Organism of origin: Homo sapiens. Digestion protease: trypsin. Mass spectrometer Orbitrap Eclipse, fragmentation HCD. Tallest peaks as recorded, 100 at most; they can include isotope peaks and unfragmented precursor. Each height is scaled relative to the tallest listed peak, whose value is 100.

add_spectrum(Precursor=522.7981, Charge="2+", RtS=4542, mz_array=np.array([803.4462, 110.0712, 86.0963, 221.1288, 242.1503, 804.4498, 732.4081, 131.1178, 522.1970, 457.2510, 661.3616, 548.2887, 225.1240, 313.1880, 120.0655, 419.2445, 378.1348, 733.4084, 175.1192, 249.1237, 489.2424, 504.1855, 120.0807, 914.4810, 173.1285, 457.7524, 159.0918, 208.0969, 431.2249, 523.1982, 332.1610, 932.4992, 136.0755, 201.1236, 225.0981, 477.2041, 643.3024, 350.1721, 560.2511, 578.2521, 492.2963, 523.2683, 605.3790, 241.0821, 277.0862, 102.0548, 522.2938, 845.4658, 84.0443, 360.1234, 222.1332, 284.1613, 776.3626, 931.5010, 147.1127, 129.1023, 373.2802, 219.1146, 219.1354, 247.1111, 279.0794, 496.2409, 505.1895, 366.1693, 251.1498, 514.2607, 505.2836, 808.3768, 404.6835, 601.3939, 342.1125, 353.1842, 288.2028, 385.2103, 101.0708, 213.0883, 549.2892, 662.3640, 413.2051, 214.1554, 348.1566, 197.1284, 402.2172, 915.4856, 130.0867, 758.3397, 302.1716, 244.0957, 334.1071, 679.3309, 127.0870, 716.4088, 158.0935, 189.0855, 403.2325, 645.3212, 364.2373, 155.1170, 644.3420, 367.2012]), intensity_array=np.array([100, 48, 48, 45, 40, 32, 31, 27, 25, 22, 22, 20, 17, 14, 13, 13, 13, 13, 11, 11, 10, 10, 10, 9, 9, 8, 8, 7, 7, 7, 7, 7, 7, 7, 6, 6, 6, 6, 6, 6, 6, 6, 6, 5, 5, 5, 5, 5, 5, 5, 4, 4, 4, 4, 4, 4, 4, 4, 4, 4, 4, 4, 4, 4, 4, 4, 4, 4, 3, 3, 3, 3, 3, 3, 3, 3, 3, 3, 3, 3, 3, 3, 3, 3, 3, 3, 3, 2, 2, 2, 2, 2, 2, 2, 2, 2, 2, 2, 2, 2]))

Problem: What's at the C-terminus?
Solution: Arginine, R.

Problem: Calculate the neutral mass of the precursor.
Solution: The neutral mass is 1043.582 Da, from (m/z − 1.00728) × 2.

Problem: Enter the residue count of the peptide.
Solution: Residues: 9.

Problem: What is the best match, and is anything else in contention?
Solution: LQAALEMLR
Reliability: 0.99

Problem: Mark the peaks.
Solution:
- immonium E-H2O, 84.0443
- immonium L/I, 86.0963
- immonium Q, 101.0708
- immonium E, 102.0548
- y1-NH3, 158.0935
- y1, 175.1192
- a2, 214.1554
- b2-NH3, 225.1240
- b2, 242.1503
- y2, 288.2028
- b3, 313.1880
- b4-NH3, 367.2012
- internal-AALE, 385.2103
- y3-NH3, 402.2172
- y3, 419.2445
- y8-H2O(2+), 457.2510
- y8-H2O(2+) M+1, 457.7524
- y4, 548.2887
- y4 M+1, 549.2892
- y5-NH3, 644.3420
- y6, 732.4081
- y6 M+1, 733.4084
- y7, 803.4462
- y7 M+1, 804.4498
- y8-NH3, 914.4810
- y8-NH3 M+1, 915.4856
- y8, 931.5010